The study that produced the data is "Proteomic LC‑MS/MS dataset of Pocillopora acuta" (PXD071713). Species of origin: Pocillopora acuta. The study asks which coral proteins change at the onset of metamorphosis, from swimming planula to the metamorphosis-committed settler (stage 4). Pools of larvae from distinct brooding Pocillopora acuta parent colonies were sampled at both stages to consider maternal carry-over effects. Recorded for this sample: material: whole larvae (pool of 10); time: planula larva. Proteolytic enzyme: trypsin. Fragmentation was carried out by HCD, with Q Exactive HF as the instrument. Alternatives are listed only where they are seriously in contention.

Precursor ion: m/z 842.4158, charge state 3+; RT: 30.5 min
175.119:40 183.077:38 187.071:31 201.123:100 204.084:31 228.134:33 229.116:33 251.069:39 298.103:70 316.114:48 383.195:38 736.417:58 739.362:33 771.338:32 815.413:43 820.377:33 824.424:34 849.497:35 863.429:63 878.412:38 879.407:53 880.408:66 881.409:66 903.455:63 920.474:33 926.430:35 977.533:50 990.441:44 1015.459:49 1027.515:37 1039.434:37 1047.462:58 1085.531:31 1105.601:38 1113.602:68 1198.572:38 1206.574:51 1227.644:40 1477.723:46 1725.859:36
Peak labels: [(736.417, "y6"), (849.497, "y7"), (1105.601, "y9"), (1477.723, "y12"), (739.362, "y12++"), (1725.859, "y14"), (863.429, "y14++"), (1027.515, "y17++"), (1206.574, "y21++"), (228.134, "b3")]
Proposed peptide: IGGEDTNITFEDQQQINTFARK 90%
Elemental formula: C108H169N31O39 | Cleavages seen: 8 of 21 | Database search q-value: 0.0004 | Measured neutral mass: 2524.226 Da | Order not shown by the fragments: E4-D5, T6-I8, T9-F10, E11-Q13, N17-K22